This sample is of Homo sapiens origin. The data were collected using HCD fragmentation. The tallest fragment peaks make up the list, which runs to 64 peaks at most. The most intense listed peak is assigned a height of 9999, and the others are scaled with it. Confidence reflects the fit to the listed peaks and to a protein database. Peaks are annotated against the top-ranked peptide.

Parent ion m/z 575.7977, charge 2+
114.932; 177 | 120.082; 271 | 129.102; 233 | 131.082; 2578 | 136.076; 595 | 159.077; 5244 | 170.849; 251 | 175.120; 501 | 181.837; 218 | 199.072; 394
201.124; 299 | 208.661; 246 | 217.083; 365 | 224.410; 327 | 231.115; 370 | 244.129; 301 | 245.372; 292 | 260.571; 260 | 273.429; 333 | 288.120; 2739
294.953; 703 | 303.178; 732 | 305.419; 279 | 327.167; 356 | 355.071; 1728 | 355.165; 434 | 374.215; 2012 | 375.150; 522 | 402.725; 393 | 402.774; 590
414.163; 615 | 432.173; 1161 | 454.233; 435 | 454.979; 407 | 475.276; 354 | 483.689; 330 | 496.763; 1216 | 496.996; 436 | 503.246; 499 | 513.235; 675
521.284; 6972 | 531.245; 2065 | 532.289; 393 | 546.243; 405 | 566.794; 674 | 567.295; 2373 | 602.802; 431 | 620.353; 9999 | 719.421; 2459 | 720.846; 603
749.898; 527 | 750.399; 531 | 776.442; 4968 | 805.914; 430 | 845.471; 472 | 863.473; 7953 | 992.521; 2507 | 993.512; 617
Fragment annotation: y5 (620.353), y8 (863.473), y4 (521.284), b2 (159.077), y7 (776.442), b3 (288.120), a2 (131.082), y9 (992.521), y6 (719.421), b6 (531.245), y3 (374.215), y9^2 (496.763), b5 (432.173), y2 (303.178), b6-18 (513.235), precursor-18^2 (566.794), b5-18 (414.163), b4 (375.150), y1 (175.120), a6 (503.246), y8-18 (845.471), int. Q[Deamidated]S-18 (199.072), y10^2 (532.289), int. Q[Deamidated]S (217.083), int. SGV (244.129), Imm-F (120.082)
Putative IDs:
1. SAQ[Deamidated]SGVVFAQR	0.99
Chemical formula: C49H79N15O17
Calculated mass: 1149.5778 Da
Precursor mass error: +2.6 ppm
Explained intensity: 79%
Backbone bonds with an ion: 10 of 10
Observed mass: 1149.581 Da